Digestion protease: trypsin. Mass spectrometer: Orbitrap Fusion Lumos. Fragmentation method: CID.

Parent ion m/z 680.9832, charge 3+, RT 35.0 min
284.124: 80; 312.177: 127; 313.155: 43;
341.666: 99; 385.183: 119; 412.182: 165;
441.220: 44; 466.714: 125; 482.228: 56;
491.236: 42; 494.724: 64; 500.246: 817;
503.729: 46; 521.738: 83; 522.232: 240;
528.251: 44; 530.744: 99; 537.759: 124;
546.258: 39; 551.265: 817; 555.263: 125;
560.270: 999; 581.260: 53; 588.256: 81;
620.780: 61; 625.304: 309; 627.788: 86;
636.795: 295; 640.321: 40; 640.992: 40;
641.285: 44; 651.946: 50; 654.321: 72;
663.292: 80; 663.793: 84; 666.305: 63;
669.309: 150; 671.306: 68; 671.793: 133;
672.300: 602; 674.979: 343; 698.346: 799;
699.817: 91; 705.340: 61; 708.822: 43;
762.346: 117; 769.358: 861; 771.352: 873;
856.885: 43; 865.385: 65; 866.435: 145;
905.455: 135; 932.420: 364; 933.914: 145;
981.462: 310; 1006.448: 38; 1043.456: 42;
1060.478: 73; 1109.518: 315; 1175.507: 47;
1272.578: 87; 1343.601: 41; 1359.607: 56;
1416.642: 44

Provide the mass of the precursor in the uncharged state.
Multiplying (m/z − 1.00728) by 3 gives a neutral mass of 2039.928 Da.

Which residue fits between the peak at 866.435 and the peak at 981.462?
Subtraction gives 115.027, which matches the residue mass of aspartate (D) (115.027).

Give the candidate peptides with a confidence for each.
- RDLDPTPADQYSGPSEHR (99%)

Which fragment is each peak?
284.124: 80 [internal-PAD]; 312.177: 127 [y2+]; 313.155: 43 [y5++];
341.666: 99 [y6++]; 385.183: 119 [y7++]; 412.182: 165 [internal-PADQ];
441.220: 44 [y3+]; 466.714: 125 [y8++]; 482.228: 56 [unassigned];
491.236: 42 [b9++]; 494.724: 64 [unassigned]; 500.246: 817 [b4+];
503.729: 46 [unassigned]; 521.738: 83 [y9-H2O++]; 522.232: 240 [y9-NH3++];
528.251: 44 [y4+]; 530.744: 99 [y9++]; 537.759: 124 [unassigned];
546.258: 39 [b10-H2O++]; 551.265: 817 [unassigned]; 555.263: 125 [b10++];
560.270: 999 [unassigned]; 581.260: 53 [unassigned]; 588.256: 81 [y10++];
620.780: 61 [unassigned]; 625.304: 309 [y5+]; 627.788: 86 [b11-H2O++];
636.795: 295 [b11++]; 640.321: 40 [unassigned]; 640.992: 40 [unassigned];
641.285: 44 [unassigned]; 651.946: 50 [unassigned]; 654.321: 72 [unassigned];
663.292: 80 [y12-H2O++]; 663.793: 84 [y12-NH3++]; 666.305: 63 [unassigned];
669.309: 150 [unassigned]; 671.306: 68 [b12-H2O++]; 671.793: 133 [b12-NH3++];
672.300: 602 [y12++]; 674.979: 343 [p-H2O+++]; 698.346: 799 [b6+];
699.817: 91 [b13-H2O++]; 705.340: 61 [unassigned]; 708.822: 43 [b13++];
762.346: 117 [y14-H2O++]; 769.358: 861 [y7+]; 771.352: 873 [y14++];
856.885: 43 [unassigned]; 865.385: 65 [b16++]; 866.435: 145 [b8+];
905.455: 135 [unassigned]; 932.420: 364 [y8+]; 933.914: 145 [b17++];
981.462: 310 [b9+]; 1006.448: 38 [unassigned]; 1043.456: 42 [y9-NH3+];
1060.478: 73 [y9+]; 1109.518: 315 [b10+]; 1175.507: 47 [y10+];
1272.578: 87 [b11+]; 1343.601: 41 [y12+]; 1359.607: 56 [b12+];
1416.642: 44 [b13+]

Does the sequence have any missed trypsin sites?
Missed cleavage count: 1; located after R1.

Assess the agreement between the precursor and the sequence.
The computed m/z is 680.9838; the error is therefore -0.9 ppm.